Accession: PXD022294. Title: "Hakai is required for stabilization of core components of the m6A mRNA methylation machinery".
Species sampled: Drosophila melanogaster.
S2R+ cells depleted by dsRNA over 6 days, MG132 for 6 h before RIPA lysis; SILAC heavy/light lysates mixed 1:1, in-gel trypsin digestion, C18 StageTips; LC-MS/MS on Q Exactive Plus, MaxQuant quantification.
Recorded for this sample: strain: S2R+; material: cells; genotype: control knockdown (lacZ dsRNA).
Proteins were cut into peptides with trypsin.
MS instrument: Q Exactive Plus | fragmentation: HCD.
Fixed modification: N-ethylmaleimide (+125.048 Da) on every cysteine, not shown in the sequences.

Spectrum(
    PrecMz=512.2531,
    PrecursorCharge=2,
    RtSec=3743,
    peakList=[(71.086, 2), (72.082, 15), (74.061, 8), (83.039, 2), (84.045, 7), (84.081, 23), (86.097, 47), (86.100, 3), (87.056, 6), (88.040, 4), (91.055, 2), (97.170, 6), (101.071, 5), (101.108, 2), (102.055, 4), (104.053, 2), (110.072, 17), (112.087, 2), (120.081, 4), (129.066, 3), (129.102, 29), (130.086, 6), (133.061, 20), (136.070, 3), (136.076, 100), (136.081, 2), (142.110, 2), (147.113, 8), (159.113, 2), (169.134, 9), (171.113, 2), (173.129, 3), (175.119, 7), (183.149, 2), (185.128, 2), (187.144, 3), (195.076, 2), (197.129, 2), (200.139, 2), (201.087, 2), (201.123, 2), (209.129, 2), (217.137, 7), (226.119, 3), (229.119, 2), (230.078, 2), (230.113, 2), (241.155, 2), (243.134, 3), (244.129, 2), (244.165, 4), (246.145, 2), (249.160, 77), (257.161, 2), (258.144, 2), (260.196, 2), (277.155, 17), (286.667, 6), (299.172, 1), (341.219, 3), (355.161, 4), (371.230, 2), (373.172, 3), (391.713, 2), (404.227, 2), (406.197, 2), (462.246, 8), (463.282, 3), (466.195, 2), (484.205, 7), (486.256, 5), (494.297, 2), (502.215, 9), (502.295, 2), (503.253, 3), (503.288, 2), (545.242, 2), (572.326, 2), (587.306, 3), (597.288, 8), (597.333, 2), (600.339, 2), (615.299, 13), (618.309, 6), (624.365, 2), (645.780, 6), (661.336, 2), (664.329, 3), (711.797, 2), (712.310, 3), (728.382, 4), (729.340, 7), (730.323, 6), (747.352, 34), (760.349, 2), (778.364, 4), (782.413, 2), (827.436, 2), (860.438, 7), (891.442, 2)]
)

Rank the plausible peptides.
YLEDKELN
Reliability: firm

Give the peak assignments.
[(84.045, "immonium E-H2O"), (84.081, "immonium K-NH3"), (86.097, "immonium L/I"), (87.056, "immonium N"), (88.040, "immonium D"), (101.108, "immonium K"), (102.055, "immonium E"), (133.061, "y1"), (136.076, "immonium Y"), (229.119, "y2-NH3"), (243.134, "int LE"), (244.129, "int DK"), (246.145, "y2"), (249.160, "a2"), (258.144, "int KE"), (277.155, "b2"), (355.161, "int EDK-H2O"), (371.230, "int KEL"), (373.172, "int EDK"), (406.197, "b3"), (486.256, "y4-NH3"), (502.215, "int EDKE"), (503.253, "precursor-H2O²⁺"), (503.288, "y4"), (618.309, "y5"), (729.340, "y6-H2O"), (730.323, "y6-NH3"), (747.352, "y6"), (760.349, "b6-H2O"), (778.364, "b6"), (860.438, "y7"), (891.442, "b7")]

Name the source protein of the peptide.
CCR4-NOT transcription complex subunit 3 (Not3, Q7K126), residues 837 to 844.

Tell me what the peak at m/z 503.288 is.
That peak, m/z 503.288, is y4: the last 4 residues (KELN), charge 1+.